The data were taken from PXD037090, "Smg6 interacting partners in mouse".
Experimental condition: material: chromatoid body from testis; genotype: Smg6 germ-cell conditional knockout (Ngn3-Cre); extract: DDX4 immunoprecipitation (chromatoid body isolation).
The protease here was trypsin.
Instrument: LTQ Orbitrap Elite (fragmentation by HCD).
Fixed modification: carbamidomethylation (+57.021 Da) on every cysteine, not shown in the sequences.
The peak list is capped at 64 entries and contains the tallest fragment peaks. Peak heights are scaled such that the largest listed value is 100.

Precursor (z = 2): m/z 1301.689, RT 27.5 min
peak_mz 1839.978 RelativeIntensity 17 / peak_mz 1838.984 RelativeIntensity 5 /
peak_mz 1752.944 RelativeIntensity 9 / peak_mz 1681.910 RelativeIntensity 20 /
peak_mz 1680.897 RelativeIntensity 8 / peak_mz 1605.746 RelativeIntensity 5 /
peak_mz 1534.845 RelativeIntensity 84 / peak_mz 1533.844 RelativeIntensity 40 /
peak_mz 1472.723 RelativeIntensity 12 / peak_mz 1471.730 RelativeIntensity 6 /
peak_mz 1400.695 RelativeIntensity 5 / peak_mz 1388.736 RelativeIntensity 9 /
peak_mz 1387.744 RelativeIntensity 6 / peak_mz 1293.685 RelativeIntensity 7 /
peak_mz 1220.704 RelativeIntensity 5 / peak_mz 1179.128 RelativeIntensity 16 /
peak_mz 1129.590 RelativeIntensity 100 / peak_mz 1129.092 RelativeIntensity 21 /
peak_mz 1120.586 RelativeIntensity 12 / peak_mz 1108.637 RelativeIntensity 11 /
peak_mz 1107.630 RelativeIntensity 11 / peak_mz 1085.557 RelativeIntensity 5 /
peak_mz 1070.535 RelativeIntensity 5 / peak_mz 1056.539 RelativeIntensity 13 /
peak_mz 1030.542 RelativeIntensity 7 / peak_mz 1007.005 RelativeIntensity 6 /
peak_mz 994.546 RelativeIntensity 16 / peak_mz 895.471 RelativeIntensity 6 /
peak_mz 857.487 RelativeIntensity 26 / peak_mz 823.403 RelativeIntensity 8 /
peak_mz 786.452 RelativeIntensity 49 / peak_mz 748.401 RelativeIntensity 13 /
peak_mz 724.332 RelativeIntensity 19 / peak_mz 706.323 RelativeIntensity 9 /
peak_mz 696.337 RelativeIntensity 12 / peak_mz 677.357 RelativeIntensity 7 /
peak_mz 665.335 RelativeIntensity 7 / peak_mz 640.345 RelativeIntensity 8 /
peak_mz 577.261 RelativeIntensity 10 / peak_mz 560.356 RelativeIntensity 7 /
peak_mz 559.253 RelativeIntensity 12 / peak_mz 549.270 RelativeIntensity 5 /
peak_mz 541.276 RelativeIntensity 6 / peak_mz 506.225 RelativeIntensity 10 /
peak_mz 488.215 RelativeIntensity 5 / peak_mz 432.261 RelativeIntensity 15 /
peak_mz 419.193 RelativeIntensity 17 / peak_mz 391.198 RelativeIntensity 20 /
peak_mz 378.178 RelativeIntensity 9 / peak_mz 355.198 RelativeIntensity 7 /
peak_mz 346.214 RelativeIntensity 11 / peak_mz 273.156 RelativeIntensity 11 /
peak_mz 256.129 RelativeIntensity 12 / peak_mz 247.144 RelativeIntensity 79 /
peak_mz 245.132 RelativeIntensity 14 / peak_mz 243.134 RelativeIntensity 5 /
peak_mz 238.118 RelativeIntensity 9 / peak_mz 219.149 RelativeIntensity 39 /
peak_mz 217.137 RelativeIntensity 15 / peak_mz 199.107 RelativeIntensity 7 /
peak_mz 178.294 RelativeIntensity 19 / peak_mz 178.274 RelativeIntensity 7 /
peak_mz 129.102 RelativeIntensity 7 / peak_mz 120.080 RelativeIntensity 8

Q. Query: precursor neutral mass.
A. In daltons, 2601.363, from (m/z − 1.00728) × 2.

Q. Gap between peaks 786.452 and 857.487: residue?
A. The observed gap, 71.035, agrees with the residue mass of alanine (A), 71.037.

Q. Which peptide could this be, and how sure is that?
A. VFVPTGYSAFPSEILHAPEKWVK [99%]

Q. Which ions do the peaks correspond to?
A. imm F at 120.08; y1-H2O at 129.10; a2 at 219.15; internal-PTG-H2O at 238.12; b2 at 247.14; internal-PTG at 256.13; b3 at 346.21; internal-PEK at 355.20; internal-PTGY at 419.19; y3 at 432.26; internal-PTGYS at 506.23; internal-PEKW at 541.28; y4 at 560.36; internal-PTGYSA at 577.26; internal-PEKWV at 640.35; y6 at 786.45; y7 at 857.49; y8 at 994.55; y9 at 1107.63; y9 iso1 at 1108.64; y20-NH3++ at 1120.59; y20++ at 1129.09; y10 at 1220.70; y13 at 1533.84; y14 at 1680.90; y16 at 1838.98

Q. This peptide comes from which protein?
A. Epoxide hydrolase 1 (Ephx1, Q9D379), residues 392 to 414.